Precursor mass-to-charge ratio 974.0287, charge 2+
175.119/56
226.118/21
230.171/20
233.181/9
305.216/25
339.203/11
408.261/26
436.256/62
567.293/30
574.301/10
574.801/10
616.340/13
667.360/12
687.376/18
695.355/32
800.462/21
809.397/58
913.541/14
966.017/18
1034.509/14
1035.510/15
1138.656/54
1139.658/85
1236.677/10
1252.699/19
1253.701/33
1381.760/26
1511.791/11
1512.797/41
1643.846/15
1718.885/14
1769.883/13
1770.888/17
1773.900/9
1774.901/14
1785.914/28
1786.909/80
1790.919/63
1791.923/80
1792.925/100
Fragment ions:
175.119,y1 +R
616.340,y5
687.376,y6 +A
800.462,y7 +L
913.541,y8 +I
1138.656,y10 +PQ
1252.699,y11 +N
1511.791,y13 +MQ
436.256,b1 +(tmtpro)-M
567.293,b2 +M
695.355,b3 +Q
809.397,b4 +N
1034.509,b6 +PQ
408.261,a1
667.360,a3
339.203,PQI internal
305.216,whole tag
1035.510,b6 isotope
Candidate: (tmtpro)-MMQNPQILAALQER, secure
Modified residues: a TMTpro tag on the N-terminus
Chemical formula: C77[13C]7H144N22[15N]2O24S2
Calculated monoisotopic mass: 1946.0402 Da
Precursor mass error: +1.3 ppm
Share of listed intensity explained: 41%
Backbone bonds with an ion: 9 of 13
Precursor neutral mass: 1946.043 Da

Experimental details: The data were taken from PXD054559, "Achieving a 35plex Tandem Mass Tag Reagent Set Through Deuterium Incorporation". Sample origin: Homo sapiens. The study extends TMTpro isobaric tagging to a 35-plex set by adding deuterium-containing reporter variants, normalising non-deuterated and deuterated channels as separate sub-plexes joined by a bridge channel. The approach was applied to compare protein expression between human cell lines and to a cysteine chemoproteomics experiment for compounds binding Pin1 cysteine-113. Sample details: material: cells. The protein sample was treated with trypsin for digestion. Fragmentation | HCD.